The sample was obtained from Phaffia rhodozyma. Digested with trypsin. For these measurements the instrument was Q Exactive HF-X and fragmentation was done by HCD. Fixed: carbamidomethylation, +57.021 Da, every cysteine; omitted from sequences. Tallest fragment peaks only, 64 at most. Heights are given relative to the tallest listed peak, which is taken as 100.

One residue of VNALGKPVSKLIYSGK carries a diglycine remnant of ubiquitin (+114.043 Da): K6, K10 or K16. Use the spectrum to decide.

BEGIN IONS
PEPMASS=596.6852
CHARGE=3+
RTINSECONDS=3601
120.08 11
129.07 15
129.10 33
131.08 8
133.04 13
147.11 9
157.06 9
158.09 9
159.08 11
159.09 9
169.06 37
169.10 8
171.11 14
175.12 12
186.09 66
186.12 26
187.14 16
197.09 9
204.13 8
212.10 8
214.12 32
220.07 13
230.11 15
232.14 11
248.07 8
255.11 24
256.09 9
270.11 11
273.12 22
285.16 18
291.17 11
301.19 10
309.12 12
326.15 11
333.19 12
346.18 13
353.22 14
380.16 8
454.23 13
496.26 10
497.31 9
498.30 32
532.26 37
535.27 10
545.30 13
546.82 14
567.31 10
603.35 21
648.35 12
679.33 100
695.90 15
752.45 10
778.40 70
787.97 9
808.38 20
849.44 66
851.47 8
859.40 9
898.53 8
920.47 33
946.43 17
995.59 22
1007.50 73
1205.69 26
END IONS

Putting the modification on K10 matches y10^2 at 603.35 and y10 at 1205.69; putting it on K6 does not. Compatible with y3 at 291.17, y4 at 454.23 and y5 at 567.31: K10. Not compatible: K16. The modified residue is K10: VNALGKPVSK[GG]LIYSGK.

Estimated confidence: 99%
Peak annotations: 129.10 is y1-18, 214.12 is b2, 1205.69 is y10, 186.12 is a2, 603.35 is y10^2, 285.16 is b3, 695.90 is y12^2, 454.23 is y4, 291.17 is y3, 752.45 is y13^2, 567.31 is y5, 197.09 is b2-17, 147.11 is y1, 787.97 is y14^2, 204.13 is y2
Probable co-eluting peptide: GQSAAVFWNGR, 2+, precursor 596.80. Ions: 175.12 is y1, 186.09 is b2, 232.14 is y2, 273.12 is b3, 346.18 is y3, 532.26 is y4, 679.33 is y5, 778.40 is y6, 849.44 is y7, 920.47 is y8, 1007.50 is y9